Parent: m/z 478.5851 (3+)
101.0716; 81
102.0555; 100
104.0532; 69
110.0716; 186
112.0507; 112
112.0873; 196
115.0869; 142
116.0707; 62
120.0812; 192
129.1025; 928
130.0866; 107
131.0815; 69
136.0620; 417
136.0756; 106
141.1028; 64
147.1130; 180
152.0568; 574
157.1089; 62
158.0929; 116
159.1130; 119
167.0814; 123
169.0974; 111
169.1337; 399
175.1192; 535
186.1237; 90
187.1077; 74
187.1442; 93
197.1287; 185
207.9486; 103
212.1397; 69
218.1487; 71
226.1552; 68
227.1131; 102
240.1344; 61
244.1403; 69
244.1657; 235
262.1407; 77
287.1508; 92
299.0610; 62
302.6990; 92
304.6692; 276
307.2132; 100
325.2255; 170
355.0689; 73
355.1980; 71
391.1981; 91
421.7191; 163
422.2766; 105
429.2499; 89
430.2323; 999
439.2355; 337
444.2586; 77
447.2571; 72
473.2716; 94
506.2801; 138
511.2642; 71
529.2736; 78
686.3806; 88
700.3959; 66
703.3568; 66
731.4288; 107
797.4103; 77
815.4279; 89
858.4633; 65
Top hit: not identified

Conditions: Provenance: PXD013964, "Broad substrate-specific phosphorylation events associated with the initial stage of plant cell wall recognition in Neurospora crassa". The origin of the sample is Neurospora crassa. Measurements were performed with Q Exactive as the instrument.